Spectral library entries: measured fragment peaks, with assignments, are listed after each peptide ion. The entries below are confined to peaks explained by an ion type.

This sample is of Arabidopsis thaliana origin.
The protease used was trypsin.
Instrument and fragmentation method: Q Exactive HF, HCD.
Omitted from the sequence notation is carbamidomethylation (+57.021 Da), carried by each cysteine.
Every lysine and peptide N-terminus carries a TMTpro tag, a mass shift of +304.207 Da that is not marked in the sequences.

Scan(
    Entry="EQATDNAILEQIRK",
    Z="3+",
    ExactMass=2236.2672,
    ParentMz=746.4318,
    m_z=np.array([101.072, 305.214, 406.262, 424.785, 434.257, 451.320, 562.315, 590.395, 633.346, 694.932, 734.399, 848.562, 849.431, 963.477, 977.607, 1034.503, 1090.693, 1203.777, 1388.853, 1503.884, 1604.934]),
    height=np.array([11, 72, 13, 11, 59, 100, 27, 17, 24, 29, 14, 14, 29, 16, 16, 28, 32, 18, 18, 12, 14]),
    assignment=["Q immonium", "intact tag", "a1", "y4²⁺", "b1", "y1", "b2", "y2-NH3", "b3", "y9²⁺", "b4", "y4", "b5", "b6", "y5", "b7", "y6", "y7", "y9", "y10", "y11"]
)
How sure: secure, 99%

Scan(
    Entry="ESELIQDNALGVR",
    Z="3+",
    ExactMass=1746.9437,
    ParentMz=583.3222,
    m_z=np.array([101.071, 102.055, 158.092, 175.119, 186.087, 230.077, 244.093, 305.214, 314.182, 331.208, 427.726, 434.257, 444.293, 503.276, 515.329, 521.288, 622.336, 629.372, 650.331, 735.421, 744.400, 763.414, 855.431, 872.457, 876.506, 985.551]),
    height=np.array([10, 22, 10, 33, 6, 5, 6, 12, 6, 16, 9, 15, 13, 5, 8, 12, 14, 28, 100, 14, 31, 65, 16, 32, 7, 5]),
    assignment=["Q immonium", "E immonium", "y1-NH3", "y1", "int(NA)", "int(DN)", "int(QD)", "intact tag", "y3-NH3", "y3", "y8-H2O²⁺", "b1", "y4", "b2-H2O", "y5", "b2", "a3", "y6", "b3", "a4", "y7", "b4", "y8-NH3", "y8", "b5", "y9"]
)
How sure: secure, 99%